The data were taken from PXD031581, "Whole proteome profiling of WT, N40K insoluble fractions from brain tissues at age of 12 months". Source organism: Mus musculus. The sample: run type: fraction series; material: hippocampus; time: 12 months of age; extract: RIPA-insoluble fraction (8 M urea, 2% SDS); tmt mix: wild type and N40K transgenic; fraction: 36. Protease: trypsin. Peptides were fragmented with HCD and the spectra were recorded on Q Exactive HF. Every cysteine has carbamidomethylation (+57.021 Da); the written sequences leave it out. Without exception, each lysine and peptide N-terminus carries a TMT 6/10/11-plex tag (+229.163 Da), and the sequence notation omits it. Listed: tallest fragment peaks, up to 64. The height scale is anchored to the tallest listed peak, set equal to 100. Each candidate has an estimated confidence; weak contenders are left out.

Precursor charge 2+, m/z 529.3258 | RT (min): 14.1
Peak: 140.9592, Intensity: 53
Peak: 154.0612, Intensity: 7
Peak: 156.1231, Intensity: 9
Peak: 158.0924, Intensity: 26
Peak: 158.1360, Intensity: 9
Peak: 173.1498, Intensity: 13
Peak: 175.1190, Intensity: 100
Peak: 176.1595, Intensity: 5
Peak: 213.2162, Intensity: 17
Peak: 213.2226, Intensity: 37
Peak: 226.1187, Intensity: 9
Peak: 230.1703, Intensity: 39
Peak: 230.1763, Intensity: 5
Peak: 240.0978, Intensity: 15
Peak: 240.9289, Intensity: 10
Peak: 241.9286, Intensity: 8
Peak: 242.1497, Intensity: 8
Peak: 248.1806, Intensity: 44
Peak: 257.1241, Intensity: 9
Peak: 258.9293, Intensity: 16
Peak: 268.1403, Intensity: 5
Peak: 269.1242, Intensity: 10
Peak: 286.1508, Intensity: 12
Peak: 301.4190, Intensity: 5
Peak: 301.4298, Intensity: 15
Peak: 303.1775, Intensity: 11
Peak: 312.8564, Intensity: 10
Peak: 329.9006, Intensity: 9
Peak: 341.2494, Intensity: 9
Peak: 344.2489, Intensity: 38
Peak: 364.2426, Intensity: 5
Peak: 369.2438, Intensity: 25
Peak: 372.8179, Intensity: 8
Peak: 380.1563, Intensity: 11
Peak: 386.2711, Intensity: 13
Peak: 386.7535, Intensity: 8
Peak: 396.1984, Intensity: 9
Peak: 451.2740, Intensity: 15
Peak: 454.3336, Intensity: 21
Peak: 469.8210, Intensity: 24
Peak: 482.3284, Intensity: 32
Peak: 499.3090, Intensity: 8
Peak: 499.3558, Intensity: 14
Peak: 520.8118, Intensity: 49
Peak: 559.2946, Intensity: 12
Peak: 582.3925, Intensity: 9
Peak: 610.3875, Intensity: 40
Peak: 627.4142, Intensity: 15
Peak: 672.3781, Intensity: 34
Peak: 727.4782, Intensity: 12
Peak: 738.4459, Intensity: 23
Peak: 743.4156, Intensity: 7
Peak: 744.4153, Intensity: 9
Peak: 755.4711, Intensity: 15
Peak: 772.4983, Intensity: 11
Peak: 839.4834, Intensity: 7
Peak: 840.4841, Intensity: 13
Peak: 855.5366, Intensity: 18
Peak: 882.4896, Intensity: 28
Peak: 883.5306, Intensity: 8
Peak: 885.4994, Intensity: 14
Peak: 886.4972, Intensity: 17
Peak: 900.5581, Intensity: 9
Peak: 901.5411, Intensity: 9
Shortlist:
1) RIQAGQR - 0.45
2) RLQAGQR - 0.45
I/L variants: identical fragment masses.
Fragment matches, assuming the first: 175.1190 (y1+), 303.1775 (y2+), 559.2946 (y5+), 672.3781 (y6+), 386.2711 (b1+), 499.3558 (b2+), 627.4142 (b3+), 755.4711 (b5+), 883.5306 (b6+), 158.0924 (y1-NH3+), 286.1508 (y2-NH3+), 482.3284 (b2-NH3+), 610.3875 (b3-NH3+), 738.4459 (b5-NH3+), 727.4782 (a5+), 855.5366 (a6+), 520.8118 (p-NH3++), 257.1241 (internal QAG), 230.1703 (intact tag)